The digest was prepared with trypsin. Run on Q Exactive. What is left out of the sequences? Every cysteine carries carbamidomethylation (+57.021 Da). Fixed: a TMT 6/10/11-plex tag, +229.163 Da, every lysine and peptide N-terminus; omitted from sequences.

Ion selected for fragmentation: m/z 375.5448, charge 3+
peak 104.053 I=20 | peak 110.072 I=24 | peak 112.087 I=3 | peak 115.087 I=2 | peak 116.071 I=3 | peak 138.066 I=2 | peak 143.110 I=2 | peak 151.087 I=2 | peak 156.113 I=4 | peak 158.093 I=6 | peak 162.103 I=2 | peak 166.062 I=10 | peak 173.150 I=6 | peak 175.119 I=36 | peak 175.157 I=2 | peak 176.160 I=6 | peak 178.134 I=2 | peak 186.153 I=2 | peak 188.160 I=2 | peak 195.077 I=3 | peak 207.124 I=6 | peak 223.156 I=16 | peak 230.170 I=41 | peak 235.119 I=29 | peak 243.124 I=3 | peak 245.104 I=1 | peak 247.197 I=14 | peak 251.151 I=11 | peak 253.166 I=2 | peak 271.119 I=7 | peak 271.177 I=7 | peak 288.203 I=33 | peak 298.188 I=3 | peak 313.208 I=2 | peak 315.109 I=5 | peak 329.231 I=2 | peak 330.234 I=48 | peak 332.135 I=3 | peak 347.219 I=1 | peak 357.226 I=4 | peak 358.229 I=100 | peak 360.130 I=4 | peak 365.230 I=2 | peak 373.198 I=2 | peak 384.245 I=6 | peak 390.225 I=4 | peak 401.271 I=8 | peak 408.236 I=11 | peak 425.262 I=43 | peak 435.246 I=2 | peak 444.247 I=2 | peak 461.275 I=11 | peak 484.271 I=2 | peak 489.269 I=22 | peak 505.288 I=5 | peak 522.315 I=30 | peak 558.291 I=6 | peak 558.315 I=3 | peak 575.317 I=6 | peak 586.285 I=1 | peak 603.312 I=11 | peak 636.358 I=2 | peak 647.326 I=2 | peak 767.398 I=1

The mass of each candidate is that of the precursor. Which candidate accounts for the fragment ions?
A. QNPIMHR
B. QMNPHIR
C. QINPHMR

B, namely QMNPHIR.

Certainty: 0.99
Peaks accounted for:
b1	358.229
a1	330.234
y3	425.262
tag ion	230.170
y1	175.119
y2	288.203
y4	522.315
internal PH	235.119
imm(H)	110.072
b2	489.269
imm(M)	104.053
internal HI-28	223.156
y3-17	408.236
b3	603.312
a2	461.275
internal HI	251.151
y2-17	271.177
internal PH-28	207.124
a3	575.317
y1-17	158.093
y4-17	505.288
imm(R-17)	112.087
y5	636.358
y6	767.398
b3-17	586.285